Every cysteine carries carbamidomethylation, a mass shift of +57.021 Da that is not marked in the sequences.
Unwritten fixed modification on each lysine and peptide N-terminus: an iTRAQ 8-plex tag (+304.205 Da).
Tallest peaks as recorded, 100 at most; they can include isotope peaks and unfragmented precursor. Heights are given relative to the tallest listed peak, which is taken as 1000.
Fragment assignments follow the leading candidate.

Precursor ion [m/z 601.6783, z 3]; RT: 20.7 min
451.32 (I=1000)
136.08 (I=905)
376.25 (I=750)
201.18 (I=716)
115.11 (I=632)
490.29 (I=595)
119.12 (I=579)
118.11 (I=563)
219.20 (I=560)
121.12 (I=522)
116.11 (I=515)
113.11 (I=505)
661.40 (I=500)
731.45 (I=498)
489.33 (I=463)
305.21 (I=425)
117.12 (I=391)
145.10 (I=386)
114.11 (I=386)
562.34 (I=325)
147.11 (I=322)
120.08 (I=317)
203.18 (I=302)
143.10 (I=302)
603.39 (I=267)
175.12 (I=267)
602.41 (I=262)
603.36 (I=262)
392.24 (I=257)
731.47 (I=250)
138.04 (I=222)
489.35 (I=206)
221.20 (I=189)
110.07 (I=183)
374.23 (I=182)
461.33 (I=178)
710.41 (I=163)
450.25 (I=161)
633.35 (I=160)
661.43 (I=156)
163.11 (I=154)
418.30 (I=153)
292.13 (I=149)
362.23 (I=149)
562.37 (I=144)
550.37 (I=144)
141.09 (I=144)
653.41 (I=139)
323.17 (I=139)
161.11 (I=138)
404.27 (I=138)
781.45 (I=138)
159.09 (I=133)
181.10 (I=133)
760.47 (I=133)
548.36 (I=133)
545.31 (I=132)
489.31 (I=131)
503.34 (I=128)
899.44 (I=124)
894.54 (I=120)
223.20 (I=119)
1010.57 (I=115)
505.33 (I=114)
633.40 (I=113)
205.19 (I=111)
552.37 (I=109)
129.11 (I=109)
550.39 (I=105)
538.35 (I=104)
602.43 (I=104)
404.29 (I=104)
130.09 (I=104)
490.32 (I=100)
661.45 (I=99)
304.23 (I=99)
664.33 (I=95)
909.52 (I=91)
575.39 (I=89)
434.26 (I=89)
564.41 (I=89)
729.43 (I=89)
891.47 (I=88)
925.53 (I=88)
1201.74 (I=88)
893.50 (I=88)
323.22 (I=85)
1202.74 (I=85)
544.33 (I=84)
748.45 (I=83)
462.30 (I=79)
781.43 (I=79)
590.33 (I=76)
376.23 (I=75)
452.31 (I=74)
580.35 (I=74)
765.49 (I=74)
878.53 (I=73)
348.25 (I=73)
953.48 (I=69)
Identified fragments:
mz,ion
451.32,y1
550.39,y2
710.41,y3
781.45,y4
909.52,y5
376.25,b1
489.33,b2
731.45,b4
894.54,b5
348.25,a1
461.33,a2
136.08,Y immonium
305.21,tag ion
113.11,tag reporter
114.11,tag reporter
115.11,tag reporter
116.11,tag reporter
117.12,tag reporter
118.11,tag reporter
119.12,tag reporter
Candidates, best first:
#1 ALLEYQACVK - 99%
Mods: only the fixed ones
Explained intensity: 38%
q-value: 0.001
Order not fixed by the main ion series: L3-E4

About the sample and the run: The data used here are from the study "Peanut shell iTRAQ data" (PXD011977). This one is from Arachis hypogaea. Sample conditions: run type: fraction series; material: shell; extract: high-pH reversed-phase peptide fraction; itraq channels: mixed treatment conditions. Cleaved with trypsin. Data acquired on TripleTOF 5600.